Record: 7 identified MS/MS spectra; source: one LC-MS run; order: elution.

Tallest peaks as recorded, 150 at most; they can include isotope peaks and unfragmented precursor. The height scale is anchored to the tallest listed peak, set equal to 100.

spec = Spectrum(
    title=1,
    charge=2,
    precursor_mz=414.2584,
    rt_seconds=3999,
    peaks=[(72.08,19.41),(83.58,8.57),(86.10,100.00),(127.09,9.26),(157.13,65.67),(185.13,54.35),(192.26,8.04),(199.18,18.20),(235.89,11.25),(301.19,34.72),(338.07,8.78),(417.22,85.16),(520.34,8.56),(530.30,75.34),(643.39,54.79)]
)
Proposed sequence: ALLIGQGR
Probability correct: 0.90
Molecular formula: C36H66N12O10
Error: -0.3 ppm
Taxon: Rattus norvegicus
Neutral mass: 826.502 Da
Matched peaks: 86.10: imm L/I, 157.13: a2, 185.13: b2, 417.22: y4, 530.30: y5, 643.39: y6

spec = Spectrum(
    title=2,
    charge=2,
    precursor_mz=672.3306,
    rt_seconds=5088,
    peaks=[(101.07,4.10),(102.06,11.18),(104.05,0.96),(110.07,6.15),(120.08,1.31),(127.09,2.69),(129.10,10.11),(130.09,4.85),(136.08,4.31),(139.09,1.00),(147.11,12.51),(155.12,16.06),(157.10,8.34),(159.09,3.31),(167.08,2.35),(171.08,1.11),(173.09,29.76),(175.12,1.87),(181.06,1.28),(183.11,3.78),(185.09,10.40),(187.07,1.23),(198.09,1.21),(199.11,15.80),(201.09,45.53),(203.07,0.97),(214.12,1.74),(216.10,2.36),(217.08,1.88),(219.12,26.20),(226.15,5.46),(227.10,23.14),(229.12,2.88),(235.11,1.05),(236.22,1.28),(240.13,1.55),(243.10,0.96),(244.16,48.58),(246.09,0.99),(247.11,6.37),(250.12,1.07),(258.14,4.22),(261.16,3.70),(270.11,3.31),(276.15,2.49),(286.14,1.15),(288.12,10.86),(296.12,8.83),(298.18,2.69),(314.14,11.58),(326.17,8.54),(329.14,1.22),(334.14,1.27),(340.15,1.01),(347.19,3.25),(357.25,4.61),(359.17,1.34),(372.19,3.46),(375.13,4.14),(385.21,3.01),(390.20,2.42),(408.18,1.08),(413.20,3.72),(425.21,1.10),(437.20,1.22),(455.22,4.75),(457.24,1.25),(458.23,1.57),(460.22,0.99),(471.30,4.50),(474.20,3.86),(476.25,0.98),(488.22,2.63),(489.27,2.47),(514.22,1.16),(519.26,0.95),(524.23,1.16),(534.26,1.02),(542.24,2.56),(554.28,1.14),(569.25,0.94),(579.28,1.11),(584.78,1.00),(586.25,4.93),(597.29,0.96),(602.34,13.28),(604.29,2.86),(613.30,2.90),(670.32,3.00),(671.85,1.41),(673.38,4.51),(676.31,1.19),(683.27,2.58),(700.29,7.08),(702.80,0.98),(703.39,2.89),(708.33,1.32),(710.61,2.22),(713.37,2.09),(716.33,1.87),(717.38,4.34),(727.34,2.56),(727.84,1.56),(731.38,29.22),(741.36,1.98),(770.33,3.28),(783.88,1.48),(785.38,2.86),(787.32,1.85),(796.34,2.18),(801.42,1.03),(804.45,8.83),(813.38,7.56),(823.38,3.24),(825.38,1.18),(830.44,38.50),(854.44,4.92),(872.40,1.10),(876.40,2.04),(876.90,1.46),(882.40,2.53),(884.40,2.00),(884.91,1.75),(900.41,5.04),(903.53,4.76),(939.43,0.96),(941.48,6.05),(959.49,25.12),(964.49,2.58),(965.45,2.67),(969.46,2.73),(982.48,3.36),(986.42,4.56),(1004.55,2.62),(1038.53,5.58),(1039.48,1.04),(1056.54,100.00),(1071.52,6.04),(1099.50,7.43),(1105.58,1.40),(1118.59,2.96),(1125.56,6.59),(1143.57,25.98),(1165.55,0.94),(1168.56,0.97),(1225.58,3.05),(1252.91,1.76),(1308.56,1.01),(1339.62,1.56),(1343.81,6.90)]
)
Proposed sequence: AESPEVEMNLPK
Probability correct: 0.99
Molecular formula: C57H94N14O21S
Error: +2.1 ppm
Taxon: Rattus norvegicus
Neutral mass: 1342.647 Da
Matched peaks: 102.06: imm E, 104.05: imm M, 129.10: y1-H2O, 130.09: y1-NH3, 147.11: y1, 157.10: internal-SP-CO, 167.08: internal-SP-H2O, 173.09: a2, 185.09: internal-SP, 199.11: internal-PE-CO, 201.09: b2, 217.08: internal-ES, 226.15: y2-H2O, 227.10: internal-PE, 229.12: internal-EV, 244.16: y2, 246.09: internal-MN, 270.11: b3-H2O, 288.12: b3, 296.12: internal-ESP-H2O, 314.14: internal-ESP, 326.17: internal-PEV, 357.25: y3, 359.17: internal-MNL, 375.13: internal-EMN, 413.20: internal-SPEV, 455.22: internal-PEVE, 471.30: y4, 474.20: internal-VEMN, 488.22: internal-EMNL, 514.22: b5, 586.25: internal-PEVEM, 602.34: y5, 700.29: internal-PEVEMN, 713.37: y6-H2O, 731.38: y6, 830.44: y7, 941.48: y8-H2O, 959.49: y8, 1038.53: y9-H2O, 1056.54: y9, 1125.56: y10-H2O, 1143.57: y10

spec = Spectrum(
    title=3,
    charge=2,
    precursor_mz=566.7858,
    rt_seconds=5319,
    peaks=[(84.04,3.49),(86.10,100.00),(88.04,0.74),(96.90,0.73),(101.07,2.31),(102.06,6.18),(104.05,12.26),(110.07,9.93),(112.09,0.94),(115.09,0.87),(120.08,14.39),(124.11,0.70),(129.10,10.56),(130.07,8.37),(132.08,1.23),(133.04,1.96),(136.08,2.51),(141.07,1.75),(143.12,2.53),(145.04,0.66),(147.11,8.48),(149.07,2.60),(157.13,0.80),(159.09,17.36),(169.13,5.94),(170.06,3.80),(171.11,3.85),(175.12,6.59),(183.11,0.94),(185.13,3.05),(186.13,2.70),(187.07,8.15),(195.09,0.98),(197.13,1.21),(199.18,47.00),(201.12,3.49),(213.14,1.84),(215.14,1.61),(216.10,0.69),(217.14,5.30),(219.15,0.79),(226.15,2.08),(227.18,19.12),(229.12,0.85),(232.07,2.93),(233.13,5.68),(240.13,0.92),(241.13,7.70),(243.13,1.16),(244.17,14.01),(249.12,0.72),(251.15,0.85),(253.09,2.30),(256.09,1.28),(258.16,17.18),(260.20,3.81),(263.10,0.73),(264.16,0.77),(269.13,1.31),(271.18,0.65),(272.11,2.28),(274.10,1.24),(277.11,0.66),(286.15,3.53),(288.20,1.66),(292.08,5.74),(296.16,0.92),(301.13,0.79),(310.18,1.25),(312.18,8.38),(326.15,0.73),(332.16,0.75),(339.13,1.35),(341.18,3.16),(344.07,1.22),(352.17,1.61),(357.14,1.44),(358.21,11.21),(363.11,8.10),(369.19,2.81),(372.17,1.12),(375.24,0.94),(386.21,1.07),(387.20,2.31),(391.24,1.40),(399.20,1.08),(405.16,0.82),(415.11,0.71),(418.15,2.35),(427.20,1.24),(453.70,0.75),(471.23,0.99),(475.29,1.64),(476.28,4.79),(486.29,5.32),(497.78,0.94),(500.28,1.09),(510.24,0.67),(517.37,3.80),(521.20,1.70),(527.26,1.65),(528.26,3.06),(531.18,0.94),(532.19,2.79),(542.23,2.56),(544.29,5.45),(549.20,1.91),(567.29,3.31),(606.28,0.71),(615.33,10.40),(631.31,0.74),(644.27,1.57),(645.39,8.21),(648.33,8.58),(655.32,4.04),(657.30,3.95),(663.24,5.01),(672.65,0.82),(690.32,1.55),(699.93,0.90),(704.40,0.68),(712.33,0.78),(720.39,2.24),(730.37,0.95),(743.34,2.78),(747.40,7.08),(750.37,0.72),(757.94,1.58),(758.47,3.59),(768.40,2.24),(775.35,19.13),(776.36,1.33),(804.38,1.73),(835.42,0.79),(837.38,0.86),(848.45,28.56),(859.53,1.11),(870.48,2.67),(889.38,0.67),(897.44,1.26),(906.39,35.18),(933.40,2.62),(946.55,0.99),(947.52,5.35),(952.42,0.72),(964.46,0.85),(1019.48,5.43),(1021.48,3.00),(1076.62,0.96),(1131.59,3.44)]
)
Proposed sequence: IIMC[+57.0215]AWNPK
Probability correct: 0.99
Molecular formula: C51H81N13O12S2
Error: +0.1 ppm
Taxon: Rattus norvegicus
Neutral mass: 1131.557 Da
Matched peaks: 86.10: imm L/I, 104.05: imm M, 129.10: y1-H2O, 133.04: imm C(cam), 147.11: y1, 159.09: imm W, 199.18: a2, 226.15: y2-H2O, 227.18: b2, 232.07: internal-C[+57.0215]A, 244.17: y2, 292.08: internal-MC[+57.0215], 301.13: internal-WN, 341.18: y3-NH3, 358.21: b3, 363.11: internal-MC[+57.0215]A, 372.17: internal-AWN, 405.16: internal-IMC[+57.0215], 418.15: internal-C[+57.0215]AW, 453.70: y7++, 510.24: y8++, 527.26: y4-NH3, 532.19: internal-C[+57.0215]AWN, 544.29: y4, 549.20: internal-MC[+57.0215]AW, 615.33: y5, 775.35: b6, 776.36: b6 isotope, 889.38: y7-NH3, 906.39: y7, 1019.48: y8

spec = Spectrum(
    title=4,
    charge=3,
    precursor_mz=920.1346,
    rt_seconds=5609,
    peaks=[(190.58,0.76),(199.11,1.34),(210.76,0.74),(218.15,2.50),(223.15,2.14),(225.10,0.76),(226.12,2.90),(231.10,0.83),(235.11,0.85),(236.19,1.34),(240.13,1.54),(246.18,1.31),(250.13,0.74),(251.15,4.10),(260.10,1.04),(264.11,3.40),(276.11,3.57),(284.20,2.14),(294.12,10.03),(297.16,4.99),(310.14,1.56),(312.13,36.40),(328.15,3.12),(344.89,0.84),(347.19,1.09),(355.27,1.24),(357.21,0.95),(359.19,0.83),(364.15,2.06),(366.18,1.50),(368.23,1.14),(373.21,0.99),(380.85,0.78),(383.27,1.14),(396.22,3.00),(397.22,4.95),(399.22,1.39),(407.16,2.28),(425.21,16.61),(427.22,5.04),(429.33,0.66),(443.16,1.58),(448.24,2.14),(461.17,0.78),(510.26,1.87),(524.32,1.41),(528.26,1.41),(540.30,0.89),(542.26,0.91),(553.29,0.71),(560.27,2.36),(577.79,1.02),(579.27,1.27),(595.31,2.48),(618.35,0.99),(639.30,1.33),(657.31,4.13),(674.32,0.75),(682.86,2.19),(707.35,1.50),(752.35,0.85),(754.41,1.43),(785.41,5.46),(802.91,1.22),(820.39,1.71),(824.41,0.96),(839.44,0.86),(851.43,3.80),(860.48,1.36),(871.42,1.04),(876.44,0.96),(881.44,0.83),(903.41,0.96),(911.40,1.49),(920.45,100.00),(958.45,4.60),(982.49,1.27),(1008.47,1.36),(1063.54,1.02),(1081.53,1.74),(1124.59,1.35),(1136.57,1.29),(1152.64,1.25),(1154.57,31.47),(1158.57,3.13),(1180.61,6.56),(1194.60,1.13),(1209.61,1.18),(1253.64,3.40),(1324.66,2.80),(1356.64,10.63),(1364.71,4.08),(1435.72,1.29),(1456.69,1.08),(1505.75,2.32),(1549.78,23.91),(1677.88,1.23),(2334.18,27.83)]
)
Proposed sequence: SSHLPTEVTEKPQAVPVSFEFTEAK
Probability correct: 0.99
Molecular formula: C124H192N30O41
Error: -1.5 ppm
Taxon: Rattus norvegicus
Neutral mass: 2757.382 Da
Matched peaks: 199.11: internal-PT, 218.15: y2, 223.15: internal-HL-CO, 225.10: internal-SH, 226.12: internal-PQ, 231.10: internal-TE, 235.11: internal-SF, 251.15: internal-HL, 294.12: b3-H2O, 297.16: internal-PQA, 312.13: b3, 328.15: internal-PTE, 347.19: y3, 359.19: internal-TEK, 364.15: internal-SFE, 396.22: internal-PQAV, 397.22: a4, 425.21: b4, 427.22: internal-PTEV, 448.24: y4, 528.26: internal-PTEVT, 560.27: internal-PVSFE, 577.79: y10++, 595.31: y5, 657.31: internal-PTEVTE, 752.35: b7, 802.91: b15++, 839.44: y15++, 851.43: b8, 871.42: y7, 958.45: y8, 1136.57: y10-H2O, 1154.57: y10, 1158.57: y21-H2O++, 1209.61: b11, 1253.64: y11, 1324.66: y12, 1435.72: y13-NH3, 1505.75: b14, 1549.78: y14, 1677.88: y15, 2334.18: y21

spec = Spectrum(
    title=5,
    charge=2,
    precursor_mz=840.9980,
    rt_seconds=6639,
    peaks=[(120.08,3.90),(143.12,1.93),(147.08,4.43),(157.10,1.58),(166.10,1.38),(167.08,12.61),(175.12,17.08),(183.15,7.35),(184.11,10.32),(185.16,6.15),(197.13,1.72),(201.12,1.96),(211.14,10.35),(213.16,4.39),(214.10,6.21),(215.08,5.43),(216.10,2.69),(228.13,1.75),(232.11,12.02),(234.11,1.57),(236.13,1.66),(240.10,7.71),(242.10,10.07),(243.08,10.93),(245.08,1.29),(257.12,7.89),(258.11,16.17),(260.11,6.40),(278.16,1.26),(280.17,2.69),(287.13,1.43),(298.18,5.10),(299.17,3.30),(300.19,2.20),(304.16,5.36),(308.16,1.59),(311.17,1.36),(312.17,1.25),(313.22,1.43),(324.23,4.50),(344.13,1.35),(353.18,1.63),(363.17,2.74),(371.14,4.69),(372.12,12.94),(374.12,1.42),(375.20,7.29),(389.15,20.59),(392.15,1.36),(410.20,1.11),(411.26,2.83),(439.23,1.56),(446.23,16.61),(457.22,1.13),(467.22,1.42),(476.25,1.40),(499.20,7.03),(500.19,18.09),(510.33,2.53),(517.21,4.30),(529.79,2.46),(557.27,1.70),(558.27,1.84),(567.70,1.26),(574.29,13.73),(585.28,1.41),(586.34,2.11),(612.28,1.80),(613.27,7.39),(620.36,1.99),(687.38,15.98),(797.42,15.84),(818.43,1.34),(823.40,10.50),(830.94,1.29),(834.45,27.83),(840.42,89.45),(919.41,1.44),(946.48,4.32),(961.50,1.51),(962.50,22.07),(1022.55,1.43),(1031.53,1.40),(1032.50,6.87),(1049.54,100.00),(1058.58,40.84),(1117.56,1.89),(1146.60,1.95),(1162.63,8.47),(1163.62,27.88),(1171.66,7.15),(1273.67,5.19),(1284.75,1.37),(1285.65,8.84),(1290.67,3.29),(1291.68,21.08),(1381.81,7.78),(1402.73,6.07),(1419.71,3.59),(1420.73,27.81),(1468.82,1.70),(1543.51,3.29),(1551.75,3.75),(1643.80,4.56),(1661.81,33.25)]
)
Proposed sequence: VLSPILPNNILSTTAK
Probability correct: 0.90
Molecular formula: C76H133N19O23
Error: -0.4 ppm
Taxon: Rattus norvegicus
Neutral mass: 1679.981 Da
Matched peaks: 185.16: a2, 201.12: y2-NH3, 213.16: b2, 300.19: b3, 510.33: b5, 529.79: y10++, 586.34: y11++, 620.36: y6, 1058.58: y10, 1171.66: y11, 1284.75: y12, 1381.81: y13, 1468.82: y14
Likely co-fragmented peptide: QMEQISQFLQAAER/2 at m/z 839.91, with 175.12: y1, 260.11: b2, 304.16: y2, 375.20: y3, 389.15: b3, 446.23: y4, 517.21: b4, 574.29: y5, 687.38: y6, 834.45: y7, 1049.54: y9, 1290.67: y11, 1419.71: y12

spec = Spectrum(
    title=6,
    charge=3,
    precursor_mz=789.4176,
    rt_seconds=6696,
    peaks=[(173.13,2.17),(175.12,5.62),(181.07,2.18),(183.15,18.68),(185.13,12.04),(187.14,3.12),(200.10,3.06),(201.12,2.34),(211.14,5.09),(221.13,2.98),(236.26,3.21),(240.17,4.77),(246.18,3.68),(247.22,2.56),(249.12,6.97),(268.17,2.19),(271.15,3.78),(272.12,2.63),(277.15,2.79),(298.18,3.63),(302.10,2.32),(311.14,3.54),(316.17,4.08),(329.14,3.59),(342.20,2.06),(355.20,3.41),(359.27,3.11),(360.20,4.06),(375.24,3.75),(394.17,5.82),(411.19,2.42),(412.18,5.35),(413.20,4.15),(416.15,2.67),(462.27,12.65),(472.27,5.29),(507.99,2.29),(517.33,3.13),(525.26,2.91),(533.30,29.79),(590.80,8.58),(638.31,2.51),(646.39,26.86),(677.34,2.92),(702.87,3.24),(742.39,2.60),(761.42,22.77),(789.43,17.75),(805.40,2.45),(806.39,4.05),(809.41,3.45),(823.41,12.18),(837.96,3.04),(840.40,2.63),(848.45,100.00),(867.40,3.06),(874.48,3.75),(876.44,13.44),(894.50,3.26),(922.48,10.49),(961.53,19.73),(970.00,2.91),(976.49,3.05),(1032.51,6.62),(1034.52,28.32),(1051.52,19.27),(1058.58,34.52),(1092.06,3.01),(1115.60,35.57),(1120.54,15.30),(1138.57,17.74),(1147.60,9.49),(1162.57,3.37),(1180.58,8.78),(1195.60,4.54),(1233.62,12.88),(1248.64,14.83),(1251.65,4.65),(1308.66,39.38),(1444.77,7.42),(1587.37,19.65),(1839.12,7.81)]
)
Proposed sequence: LAMLQEHVESLGPISDLASTVR
Probability correct: 0.99
Molecular formula: C102H172N28O34S
Error: -0.1 ppm
Taxon: Rattus norvegicus
Neutral mass: 2365.231 Da
Matched peaks: 173.13: internal-SL-CO, 175.12: y1, 183.15: internal-PI-CO, 185.13: b2, 201.12: internal-SL, 211.14: internal-PI, 268.17: internal-LGP, 298.18: internal-PIS, 316.17: b3, 355.20: internal-SLGP, 375.24: y3, 413.20: internal-PISD, 462.27: y4, 533.30: y5, 646.39: y6, 761.42: y7, 805.40: b7-H2O, 806.39: b7-NH3, 823.41: b7, 848.45: y8, 922.48: b8, 961.53: y9, 1051.52: b9, 1058.58: y10, 1115.60: y11, 1120.54: b10-H2O, 1138.57: b10, 1233.62: b11-H2O, 1251.65: b11, 1308.66: b12, 1444.77: y14

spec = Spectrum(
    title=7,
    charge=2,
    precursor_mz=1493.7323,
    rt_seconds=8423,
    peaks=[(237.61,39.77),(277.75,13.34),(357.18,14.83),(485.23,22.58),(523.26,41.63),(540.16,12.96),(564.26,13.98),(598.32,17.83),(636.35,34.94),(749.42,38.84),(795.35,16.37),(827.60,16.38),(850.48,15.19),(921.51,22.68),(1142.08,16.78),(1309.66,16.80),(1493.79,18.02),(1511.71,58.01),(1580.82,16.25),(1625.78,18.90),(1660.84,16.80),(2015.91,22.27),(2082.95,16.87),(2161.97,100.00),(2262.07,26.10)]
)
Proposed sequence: IQENIQVFDFQLSDQEMATILSFNR
Probability correct: 0.90
Molecular formula: C132H204N34O43S
Error: -1.4 ppm
Neutral mass: 2985.450 Da
Matched peaks: 485.23: b4, 523.26: y4, 598.32: b5, 636.35: y5, 749.42: y6, 850.48: y7, 921.51: y8, 1309.66: y11, 1511.71: y13

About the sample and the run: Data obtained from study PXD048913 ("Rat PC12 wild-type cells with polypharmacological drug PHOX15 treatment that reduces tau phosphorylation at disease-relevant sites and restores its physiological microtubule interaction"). Taxon: Rattus norvegicus. Digest: trypsin. Tandem mass spectra were obtained on Q Exactive.